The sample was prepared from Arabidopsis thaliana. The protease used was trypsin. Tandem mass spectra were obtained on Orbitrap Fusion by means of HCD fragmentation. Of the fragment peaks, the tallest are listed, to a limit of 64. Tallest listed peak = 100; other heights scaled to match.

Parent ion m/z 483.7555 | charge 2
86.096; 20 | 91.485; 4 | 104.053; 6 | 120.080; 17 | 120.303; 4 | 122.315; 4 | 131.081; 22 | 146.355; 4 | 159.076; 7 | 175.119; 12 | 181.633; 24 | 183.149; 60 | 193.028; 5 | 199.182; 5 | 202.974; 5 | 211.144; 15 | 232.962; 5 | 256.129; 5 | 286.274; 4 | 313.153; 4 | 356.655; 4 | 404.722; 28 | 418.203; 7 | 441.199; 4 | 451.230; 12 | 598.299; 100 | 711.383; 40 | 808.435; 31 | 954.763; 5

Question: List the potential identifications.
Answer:
  SAPIFFER (0.99)

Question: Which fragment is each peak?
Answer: immonium L/I = 86.096 | immonium F = 120.080 | a2 = 131.081 | b2 = 159.076 | y1 = 175.119 | internal-PI-CO = 183.149 | internal-PI = 211.144 | b3 = 256.129 | y6++ = 404.722 | y3 = 451.230 | y4 = 598.299 | y5 = 711.383 | y6 = 808.435

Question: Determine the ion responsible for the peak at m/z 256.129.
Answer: m/z 256.129 is b3: the first 3 residues (SAP), charge 1+.

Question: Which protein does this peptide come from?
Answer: Uncharacterized protein (DL4070W, F4JKZ9), residues 114 to 121; number of other genes with the same peptide: 3.

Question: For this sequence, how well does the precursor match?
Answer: Computed m/z 483.7558, giving -0.6 ppm error.

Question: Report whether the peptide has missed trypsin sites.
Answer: No site was missed.